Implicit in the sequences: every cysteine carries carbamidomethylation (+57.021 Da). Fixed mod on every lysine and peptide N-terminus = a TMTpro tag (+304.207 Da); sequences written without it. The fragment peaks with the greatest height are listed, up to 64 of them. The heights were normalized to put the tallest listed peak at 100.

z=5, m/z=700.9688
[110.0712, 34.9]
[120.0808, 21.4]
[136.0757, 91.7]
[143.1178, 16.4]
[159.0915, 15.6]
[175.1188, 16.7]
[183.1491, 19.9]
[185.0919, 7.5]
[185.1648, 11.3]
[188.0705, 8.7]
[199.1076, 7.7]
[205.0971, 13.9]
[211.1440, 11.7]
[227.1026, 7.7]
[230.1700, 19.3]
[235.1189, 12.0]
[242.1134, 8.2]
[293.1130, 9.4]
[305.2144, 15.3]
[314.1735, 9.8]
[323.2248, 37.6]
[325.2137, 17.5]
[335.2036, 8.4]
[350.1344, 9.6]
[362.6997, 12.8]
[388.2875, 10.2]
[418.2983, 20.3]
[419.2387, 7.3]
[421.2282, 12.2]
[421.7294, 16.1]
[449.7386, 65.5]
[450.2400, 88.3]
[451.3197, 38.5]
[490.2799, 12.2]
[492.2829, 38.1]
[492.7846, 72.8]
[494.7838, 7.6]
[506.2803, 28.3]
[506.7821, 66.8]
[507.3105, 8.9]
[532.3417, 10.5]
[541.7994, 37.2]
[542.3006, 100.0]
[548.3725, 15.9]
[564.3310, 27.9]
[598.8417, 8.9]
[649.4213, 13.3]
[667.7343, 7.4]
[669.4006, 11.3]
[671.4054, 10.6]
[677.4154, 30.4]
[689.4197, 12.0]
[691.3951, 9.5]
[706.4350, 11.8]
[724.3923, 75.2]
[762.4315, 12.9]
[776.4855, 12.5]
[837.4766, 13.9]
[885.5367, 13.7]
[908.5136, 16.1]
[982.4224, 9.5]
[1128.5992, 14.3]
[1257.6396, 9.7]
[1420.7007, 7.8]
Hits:
* TTGIVLDSGDGVTHNVPIYEGYALPHAIMR (probable)
PTMs: only the fixed ones
Formula: C150[13C]7H247N39[15N]2O47S
Calculated monoisotopic mass: 3499.8094 Da
Precursor error: -0.5 ppm
Observed mass: 3499.808 Da
Order taken from the database: T1-T2, L6-I18, G21-Y22, I28-M29
Fragment matches: 136.0757 Y immonium, 724.3923 y6, 110.0712 H immonium, 677.4154 b4, 564.3310 b3, 175.1188 y1, 908.5136 y8, 305.2144 cleaved tag, 1128.5992 y10, 837.4766 y7, 649.4213 a4, 362.6997 y6++, 776.4855 b5, 490.2799 y4, 314.1735 y5++, 1257.6396 y11, 350.1344 int. YEG, 507.3105 b2, 1420.7007 y12, 419.2387 y3

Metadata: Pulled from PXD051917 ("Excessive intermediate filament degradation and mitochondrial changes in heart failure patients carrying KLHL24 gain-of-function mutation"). Organism(s): Homo sapiens. Digested with trypsin. Fragmentation was carried out by HCD, with Orbitrap Exploris 480 as the instrument.